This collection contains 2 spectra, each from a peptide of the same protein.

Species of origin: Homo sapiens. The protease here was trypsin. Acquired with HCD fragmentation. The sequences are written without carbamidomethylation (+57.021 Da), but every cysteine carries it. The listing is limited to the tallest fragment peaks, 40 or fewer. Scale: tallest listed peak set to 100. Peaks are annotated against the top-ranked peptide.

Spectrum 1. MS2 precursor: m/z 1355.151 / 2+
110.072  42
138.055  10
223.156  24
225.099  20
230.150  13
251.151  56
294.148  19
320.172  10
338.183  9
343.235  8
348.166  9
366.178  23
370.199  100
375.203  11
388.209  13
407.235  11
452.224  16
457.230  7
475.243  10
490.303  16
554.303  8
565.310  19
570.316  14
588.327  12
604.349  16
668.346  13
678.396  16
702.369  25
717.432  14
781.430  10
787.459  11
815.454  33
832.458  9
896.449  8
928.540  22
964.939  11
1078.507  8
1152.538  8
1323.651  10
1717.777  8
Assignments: 110.072 (imm. H) | 223.156 (a_2) | 225.099 (HS internal) | 230.150 (y_2-CH4SO) | 251.151 (b_2) | 294.148 (y_2) | 320.172 (LHS-H2O internal) | 338.183 (LHS internal) | 343.235 (y_3-CH4SO) | 366.178 (HDI internal) | 370.199 (b_3-H2O) | 375.203 (INF internal) | 388.209 (b_3) | 407.235 (y_3) | 452.224 (HSLN internal) | 457.230 (b_4-H2O) | 475.243 (b_4) | 490.303 (y_4-CH4SO) | 554.303 (y_4) | 570.316 (b_5-H2O) | 588.327 (b_5) | 604.349 (y_5-CH4SO) | 668.346 (y_5) | 702.369 (b_6) | 717.432 (y_6-CH4SO) | 781.430 (y_6) | 787.459 (a_7) | 815.454 (b_7) | 832.458 (y_7-CH4SO) | 896.449 (y_7) | 928.540 (b_8) | 964.939 (b_18^2) | 1078.507 (b_20^2) | 1152.538 (y_21-H2O^2) | 1717.777 (y_16-CH4SO)
Call: HLHSLNLLSSEGGSDEHDINFLM[+15.9949]K, very strong

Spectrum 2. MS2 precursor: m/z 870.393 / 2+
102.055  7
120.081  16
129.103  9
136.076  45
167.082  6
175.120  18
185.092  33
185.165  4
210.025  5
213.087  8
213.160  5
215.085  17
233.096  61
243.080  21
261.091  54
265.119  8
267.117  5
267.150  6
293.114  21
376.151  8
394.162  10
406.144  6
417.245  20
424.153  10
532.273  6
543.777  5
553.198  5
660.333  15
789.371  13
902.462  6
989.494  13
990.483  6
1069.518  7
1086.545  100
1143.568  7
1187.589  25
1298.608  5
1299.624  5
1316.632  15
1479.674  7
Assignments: 102.055 (a_1) | 136.076 (imm. Y) | 167.082 (PS-H2O internal) | 175.120 (y_1) | 185.092 (PS internal) | 233.096 (a_2) | 243.080 (b_2-H2O) | 261.091 (b_2) | 265.119 (YE-CO internal) | 293.114 (YE internal) | 376.151 (YET-H2O internal) | 394.162 (YET internal) | 406.144 (b_3-H2O) | 417.245 (y_3) | 424.153 (b_3) | 532.273 (y_4) | 543.777 (y_9^2) | 553.198 (b_4) | 660.333 (y_5) | 789.371 (y_6) | 902.462 (y_7) | 989.494 (y_8) | 1069.518 (y_9-NH3) | 1086.545 (y_9) | 1187.589 (y_10) | 1298.608 (y_11-H2O) | 1299.624 (y_11-NH3) | 1316.632 (y_11) | 1479.674 (y_12)
Call: [+42.0106]-SMYETPSLEQDLER, very strong

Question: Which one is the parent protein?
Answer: Angiotensin-converting enzyme (ACE, P12821).

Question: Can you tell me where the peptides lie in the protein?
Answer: SMYETPSLEQDLER (827-840), HLHSLNLLSSEGGSDEHDINFLMK (1031-1054).

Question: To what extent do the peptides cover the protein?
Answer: Out of 1306 residues, 38; that is 3%.